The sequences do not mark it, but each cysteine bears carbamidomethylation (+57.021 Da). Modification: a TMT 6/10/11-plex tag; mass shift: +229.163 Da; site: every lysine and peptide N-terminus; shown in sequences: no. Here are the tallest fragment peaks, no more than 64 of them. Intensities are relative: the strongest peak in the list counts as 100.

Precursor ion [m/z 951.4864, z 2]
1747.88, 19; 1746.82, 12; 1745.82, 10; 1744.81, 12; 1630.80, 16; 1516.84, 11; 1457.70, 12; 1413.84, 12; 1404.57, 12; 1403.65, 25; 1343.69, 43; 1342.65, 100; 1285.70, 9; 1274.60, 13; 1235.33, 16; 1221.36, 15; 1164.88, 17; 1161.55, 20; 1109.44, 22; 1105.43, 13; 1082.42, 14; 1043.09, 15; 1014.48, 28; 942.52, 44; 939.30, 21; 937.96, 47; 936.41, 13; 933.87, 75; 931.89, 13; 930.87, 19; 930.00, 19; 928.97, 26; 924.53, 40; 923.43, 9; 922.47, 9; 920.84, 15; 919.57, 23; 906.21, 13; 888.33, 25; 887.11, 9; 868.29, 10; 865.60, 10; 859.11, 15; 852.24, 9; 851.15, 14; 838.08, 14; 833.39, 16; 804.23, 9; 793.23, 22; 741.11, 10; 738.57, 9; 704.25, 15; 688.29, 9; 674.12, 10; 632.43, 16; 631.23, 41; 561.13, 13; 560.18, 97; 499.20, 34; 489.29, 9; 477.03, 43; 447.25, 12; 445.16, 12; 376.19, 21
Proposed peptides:
1. SQDGSFYFLELNPR (prob. 99%)
PTMs: only the fixed ones | Precursor error: +3.2 ppm | Species: Homo sapiens | Measured neutral mass: 1900.958 Da | Peptide ends: one end was not made by the enzyme | Residues whose order the peaks leave open: S1-Q2, F6-Y7, P13-R14
Interpreted peaks: b2 (445.16), y4 (499.20), b3 (560.18), b3 13C (561.13), b5 (704.25), b6-H2O (833.39), y7 (888.33), prec-H2O^2 (942.52), b7 (1014.48), b8 (1161.55), b9 (1274.60), y10 (1285.70), y11 (1342.65), y11 13C (1343.69), b10 (1403.65), b10 13C (1404.57), y12 (1457.70), b11 (1516.84), b12 (1630.80)

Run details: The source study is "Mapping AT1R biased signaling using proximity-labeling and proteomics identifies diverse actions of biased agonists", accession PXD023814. Sample species: Homo sapiens. Sample conditions: material: cells (streptavidin-enriched proximity-labeled proteins); genotype: doxycycline-inducible AT1R-APEX overexpression; extract: biotin-streptavidin enrichment; method: TMT multiplexed labeling, Orbitrap. The proteins underwent trypsin digestion. Which fragmentation method? CID. Fragments were measured at unit resolution, so match them within 0.5 m/z.